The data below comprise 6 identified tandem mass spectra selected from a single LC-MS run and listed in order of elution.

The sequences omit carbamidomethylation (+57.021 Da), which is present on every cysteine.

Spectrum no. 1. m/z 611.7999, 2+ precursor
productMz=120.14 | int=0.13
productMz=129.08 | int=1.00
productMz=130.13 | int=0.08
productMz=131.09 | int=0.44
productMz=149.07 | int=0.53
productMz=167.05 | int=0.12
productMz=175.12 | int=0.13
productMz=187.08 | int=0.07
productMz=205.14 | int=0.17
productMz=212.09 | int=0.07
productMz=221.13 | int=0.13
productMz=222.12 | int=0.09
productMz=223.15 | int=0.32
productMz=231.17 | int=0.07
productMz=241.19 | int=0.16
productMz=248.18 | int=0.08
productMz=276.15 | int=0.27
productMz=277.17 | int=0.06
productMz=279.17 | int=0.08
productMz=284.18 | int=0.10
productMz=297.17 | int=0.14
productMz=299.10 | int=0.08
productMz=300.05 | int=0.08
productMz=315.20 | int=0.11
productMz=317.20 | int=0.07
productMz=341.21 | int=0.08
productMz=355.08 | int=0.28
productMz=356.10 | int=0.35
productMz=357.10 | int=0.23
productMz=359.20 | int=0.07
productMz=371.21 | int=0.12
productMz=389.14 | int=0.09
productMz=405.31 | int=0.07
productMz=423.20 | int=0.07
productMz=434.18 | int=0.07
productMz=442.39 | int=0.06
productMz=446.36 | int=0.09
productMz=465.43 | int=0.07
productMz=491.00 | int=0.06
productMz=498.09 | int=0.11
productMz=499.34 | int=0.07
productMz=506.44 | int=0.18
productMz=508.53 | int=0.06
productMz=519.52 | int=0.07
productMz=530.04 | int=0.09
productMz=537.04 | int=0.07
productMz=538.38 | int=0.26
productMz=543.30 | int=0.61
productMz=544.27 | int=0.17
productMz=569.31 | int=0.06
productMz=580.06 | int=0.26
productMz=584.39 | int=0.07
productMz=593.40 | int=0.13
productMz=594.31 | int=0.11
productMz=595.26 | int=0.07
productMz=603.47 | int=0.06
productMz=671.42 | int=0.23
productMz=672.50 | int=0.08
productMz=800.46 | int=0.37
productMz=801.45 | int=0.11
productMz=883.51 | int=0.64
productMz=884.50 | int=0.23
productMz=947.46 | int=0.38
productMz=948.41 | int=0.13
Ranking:
1. FKM(ox)EQPEAAR (near certain, 99%)
Assignments: 175.12 (y1+), 317.20 (y3+), 446.36 (y4+), 543.30 (y5+), 671.42 (y6+), 800.46 (y7+), 947.46 (y8+), 538.38 (y9++), 276.15 (b2+), 423.20 (b3+), 299.10 (y3-H2O+), 405.31 (b3-H2O+), 248.18 (a2+), 544.27 (y5+ 13C), 672.50 (y6+ 13C), 801.45 (y7+ 13C), 948.41 (y8+ 13C)

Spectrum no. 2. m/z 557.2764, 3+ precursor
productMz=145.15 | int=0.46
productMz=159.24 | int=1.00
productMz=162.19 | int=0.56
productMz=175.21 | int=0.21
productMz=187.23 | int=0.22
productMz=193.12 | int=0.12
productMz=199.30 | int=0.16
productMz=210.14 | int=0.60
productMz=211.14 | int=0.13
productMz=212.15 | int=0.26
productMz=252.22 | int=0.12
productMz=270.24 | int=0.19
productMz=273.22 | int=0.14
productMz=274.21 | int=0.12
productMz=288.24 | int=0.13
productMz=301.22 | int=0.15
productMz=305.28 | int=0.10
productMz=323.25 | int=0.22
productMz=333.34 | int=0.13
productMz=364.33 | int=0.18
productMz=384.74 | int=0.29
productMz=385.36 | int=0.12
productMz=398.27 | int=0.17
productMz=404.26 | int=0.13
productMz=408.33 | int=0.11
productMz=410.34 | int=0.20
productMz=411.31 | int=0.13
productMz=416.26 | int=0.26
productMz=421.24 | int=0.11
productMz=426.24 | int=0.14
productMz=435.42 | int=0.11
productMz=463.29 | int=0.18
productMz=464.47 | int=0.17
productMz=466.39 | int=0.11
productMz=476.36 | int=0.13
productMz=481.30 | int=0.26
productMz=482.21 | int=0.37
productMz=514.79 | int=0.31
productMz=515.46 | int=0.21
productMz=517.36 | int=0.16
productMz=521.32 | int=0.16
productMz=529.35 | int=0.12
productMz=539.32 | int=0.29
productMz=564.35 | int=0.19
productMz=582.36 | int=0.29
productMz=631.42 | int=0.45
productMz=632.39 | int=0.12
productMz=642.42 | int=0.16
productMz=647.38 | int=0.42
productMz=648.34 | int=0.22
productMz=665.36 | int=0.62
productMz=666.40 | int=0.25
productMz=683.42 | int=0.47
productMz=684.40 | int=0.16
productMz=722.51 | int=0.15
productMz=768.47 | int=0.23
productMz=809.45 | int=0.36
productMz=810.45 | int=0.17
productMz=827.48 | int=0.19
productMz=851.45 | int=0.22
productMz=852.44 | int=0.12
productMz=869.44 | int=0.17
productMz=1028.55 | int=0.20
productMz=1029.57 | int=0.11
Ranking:
1. LLHYDPYHNINDR (near certain, 99%)
Assignments: 175.21 (y1+), 404.26 (y3+), 517.36 (y4+), 631.42 (y5+), 768.47 (y6+), 384.74 (y6++), 466.39 (y7++), 1028.55 (y8+), 514.79 (y8++), 722.51 (y11++), 482.21 (y11+++), 364.33 (b3+), 642.42 (b5+), 273.22 (y2-NH3+), 199.30 (a2+), 632.39 (y5+ 13C), 1029.57 (y8+ 13C)

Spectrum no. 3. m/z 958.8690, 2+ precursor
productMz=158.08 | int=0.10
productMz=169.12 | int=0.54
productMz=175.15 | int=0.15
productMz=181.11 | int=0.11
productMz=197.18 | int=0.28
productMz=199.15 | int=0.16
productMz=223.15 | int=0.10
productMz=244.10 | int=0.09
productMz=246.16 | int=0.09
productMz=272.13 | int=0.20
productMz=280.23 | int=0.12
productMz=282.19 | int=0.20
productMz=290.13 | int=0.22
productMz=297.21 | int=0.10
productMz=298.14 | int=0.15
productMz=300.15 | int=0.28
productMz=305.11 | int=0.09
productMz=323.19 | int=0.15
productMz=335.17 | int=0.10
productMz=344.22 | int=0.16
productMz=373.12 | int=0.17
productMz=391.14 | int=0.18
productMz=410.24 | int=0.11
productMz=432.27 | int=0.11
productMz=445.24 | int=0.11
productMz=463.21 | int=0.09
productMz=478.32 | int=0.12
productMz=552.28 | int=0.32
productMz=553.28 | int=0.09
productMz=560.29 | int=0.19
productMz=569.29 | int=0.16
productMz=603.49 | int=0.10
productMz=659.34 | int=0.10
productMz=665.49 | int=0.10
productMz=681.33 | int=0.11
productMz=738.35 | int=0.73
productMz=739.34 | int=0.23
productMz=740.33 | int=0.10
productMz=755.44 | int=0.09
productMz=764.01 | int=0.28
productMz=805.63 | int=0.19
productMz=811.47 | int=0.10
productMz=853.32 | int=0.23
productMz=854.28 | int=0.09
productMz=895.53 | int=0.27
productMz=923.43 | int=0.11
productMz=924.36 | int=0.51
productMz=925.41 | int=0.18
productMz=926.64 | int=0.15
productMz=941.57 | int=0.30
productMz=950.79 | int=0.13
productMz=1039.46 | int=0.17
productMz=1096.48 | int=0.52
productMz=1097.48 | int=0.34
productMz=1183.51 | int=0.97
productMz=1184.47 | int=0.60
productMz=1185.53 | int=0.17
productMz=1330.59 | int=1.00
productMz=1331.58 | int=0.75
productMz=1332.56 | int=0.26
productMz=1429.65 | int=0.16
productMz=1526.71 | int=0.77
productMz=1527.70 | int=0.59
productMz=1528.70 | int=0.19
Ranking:
1. ECTPVFSGDADGEGCCR (near certain, 99%)
Assignments: 175.15 (y1+), 335.17 (y2+), 552.28 (y4+), 681.33 (y5+), 738.35 (y6+), 853.32 (y7+), 924.36 (y8+), 1039.46 (y9+), 1096.48 (y10+), 1183.51 (y11+), 1330.59 (y12+), 1429.65 (y13+), 1526.71 (y14+), 764.01 (y14++), 290.13 (b2+), 391.14 (b3+), 158.08 (y1-NH3+), 478.32 (y3-NH3+), 272.13 (b2-H2O+), 373.12 (b3-H2O+), 569.29 (b5-H2O+), 553.28 (y4+ 13C), 739.34 (y6+ 13C), 854.28 (y7+ 13C), 925.41 (y8+ 13C), 1097.48 (y10+ 13C), 1184.47 (y11+ 13C), 1331.58 (y12+ 13C), 1527.70 (y14+ 13C)

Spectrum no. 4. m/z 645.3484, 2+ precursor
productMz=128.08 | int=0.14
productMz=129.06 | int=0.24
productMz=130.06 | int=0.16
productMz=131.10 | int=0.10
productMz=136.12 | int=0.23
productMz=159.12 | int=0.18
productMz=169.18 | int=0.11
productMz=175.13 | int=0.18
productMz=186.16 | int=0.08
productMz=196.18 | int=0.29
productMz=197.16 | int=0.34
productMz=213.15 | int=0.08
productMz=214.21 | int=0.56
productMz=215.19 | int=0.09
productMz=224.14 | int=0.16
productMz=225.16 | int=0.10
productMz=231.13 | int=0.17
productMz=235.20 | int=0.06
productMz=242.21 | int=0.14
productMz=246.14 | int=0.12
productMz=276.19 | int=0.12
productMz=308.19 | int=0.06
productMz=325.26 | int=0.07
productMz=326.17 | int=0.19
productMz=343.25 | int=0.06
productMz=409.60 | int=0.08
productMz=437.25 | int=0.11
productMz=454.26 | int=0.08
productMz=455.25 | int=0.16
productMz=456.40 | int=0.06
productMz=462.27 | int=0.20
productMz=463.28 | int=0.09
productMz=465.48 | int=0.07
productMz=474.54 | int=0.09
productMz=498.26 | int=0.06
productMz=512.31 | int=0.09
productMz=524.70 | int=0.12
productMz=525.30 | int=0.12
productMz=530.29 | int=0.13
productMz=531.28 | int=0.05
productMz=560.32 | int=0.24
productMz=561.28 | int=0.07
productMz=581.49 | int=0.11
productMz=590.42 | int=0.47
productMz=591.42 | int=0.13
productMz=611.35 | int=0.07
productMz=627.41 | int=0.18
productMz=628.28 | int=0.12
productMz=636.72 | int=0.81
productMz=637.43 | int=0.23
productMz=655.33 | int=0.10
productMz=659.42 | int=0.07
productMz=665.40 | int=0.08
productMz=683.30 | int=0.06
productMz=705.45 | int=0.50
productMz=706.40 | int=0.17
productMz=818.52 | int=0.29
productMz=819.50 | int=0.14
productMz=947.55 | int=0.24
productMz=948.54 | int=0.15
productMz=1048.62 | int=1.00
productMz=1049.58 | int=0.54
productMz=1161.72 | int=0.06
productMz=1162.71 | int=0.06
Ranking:
1. QITEIDKWTR (near certain, 99%)
Assignments: 175.13 (y1+), 276.19 (y2+), 462.27 (y3+), 590.42 (y4+), 705.45 (y5+), 818.52 (y6+), 947.55 (y7+), 474.54 (y7++), 1048.62 (y8+), 1161.72 (y9+), 581.49 (y9++), 242.21 (b2+), 343.25 (b3+), 465.48 (y7-H2O++), 224.14 (b2-H2O+), 325.26 (b3-H2O+), 326.17 (b3-NH3+), 454.26 (b4-H2O+), 455.25 (b4-NH3+), 683.30 (b6-NH3+), 214.21 (a2+), 636.72 (precursor-H2O++), 159.12 (Imm-W), 456.40 (b4-NH3+ 13C), 591.42 (y4+ 13C), 706.40 (y5+ 13C), 819.50 (y6+ 13C), 948.54 (y7+ 13C), 1049.58 (y8+ 13C)

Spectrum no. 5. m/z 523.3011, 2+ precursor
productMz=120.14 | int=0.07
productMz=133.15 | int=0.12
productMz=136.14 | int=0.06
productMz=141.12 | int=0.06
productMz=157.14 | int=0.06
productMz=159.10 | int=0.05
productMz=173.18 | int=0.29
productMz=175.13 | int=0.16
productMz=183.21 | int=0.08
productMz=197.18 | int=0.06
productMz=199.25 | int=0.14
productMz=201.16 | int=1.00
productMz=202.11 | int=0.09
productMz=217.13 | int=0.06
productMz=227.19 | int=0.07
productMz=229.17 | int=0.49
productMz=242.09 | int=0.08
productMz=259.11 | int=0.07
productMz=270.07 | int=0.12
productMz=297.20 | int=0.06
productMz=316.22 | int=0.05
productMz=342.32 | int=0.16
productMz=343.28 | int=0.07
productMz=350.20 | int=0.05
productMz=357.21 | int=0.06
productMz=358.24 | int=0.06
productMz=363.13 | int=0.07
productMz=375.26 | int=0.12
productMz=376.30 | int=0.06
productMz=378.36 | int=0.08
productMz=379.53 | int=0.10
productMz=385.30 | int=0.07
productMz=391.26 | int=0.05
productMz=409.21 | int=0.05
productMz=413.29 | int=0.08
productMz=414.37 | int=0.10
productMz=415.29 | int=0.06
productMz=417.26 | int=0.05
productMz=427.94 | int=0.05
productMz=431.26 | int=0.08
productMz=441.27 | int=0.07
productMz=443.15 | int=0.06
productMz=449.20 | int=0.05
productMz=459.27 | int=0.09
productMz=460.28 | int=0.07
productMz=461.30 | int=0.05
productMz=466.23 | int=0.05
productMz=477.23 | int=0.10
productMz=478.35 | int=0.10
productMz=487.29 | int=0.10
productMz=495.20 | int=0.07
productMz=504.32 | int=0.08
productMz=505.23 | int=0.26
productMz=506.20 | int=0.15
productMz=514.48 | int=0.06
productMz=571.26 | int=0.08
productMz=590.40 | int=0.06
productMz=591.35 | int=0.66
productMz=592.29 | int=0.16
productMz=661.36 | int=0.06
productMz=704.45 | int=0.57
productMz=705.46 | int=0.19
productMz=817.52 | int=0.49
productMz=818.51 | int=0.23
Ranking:
1. DILLSEVTR (near certain, 99%)
Assignments: 175.13 (y1+), 375.26 (y3+), 504.32 (y4+), 591.35 (y5+), 704.45 (y6+), 817.52 (y7+), 229.17 (b2+), 342.32 (b3+), 157.14 (y1-H2O+), 357.21 (y3-H2O+), 487.29 (y4-NH3+), 201.16 (a2+), 592.29 (y5+ 13C), 705.46 (y6+ 13C), 818.51 (y7+ 13C)

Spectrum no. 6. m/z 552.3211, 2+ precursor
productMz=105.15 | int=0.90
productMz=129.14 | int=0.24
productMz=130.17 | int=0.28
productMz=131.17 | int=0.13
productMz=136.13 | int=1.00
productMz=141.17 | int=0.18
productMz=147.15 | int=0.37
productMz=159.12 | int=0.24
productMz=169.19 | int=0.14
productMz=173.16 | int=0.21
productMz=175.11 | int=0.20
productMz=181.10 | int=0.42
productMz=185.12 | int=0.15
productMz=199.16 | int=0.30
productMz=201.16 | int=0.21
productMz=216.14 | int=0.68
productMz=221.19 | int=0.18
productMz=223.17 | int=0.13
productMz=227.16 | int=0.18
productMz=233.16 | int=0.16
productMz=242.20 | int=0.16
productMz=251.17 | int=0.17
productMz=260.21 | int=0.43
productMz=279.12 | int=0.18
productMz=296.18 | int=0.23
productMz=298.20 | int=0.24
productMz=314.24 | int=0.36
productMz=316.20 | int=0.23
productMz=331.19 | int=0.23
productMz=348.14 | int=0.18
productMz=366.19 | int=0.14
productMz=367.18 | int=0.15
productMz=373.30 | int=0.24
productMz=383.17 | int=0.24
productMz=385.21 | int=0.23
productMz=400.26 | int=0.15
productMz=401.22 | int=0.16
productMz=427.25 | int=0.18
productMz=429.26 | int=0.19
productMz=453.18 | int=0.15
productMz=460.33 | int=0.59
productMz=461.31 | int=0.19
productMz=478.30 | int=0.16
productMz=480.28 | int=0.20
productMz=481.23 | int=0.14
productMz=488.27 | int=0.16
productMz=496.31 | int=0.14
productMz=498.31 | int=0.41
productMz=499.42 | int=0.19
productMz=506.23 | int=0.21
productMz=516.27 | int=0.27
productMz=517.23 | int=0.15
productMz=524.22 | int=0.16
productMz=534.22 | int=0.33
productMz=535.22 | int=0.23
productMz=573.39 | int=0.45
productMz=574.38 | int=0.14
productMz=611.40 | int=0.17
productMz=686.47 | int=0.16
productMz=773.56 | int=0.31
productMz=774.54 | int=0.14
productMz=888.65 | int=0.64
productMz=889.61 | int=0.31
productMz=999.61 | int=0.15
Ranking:
1. SQDSIISILK (near certain, 99%)
Assignments: 147.15 (y1+), 260.21 (y2+), 373.30 (y3+), 460.33 (y4+), 573.39 (y5+), 686.47 (y6+), 773.56 (y7+), 888.65 (y8+), 216.14 (b2+), 331.19 (b3+), 129.14 (y1-H2O+), 242.20 (y2-H2O+), 999.61 (y9-NH3+), 199.16 (b2-NH3+), 400.26 (b4-H2O+), 401.22 (b4-NH3+), 461.31 (y4+ 13C), 574.38 (y5+ 13C), 774.54 (y7+ 13C), 889.61 (y8+ 13C)

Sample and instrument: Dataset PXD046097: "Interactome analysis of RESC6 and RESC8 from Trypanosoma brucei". Sample source (organism): Trypanosoma brucei. Sample conditions: strain: procyclic form 29-13; material: mitochondrial extract; extract: streptavidin pulldown of biotinylated proteins; genotype: RESC8-TurboID, RESC14 RNAi. The digestion used trypsin. The spectra come from Orbitrap Fusion Lumos, and fragmentation was by HCD. Fragment tolerance: 0.5 m/z.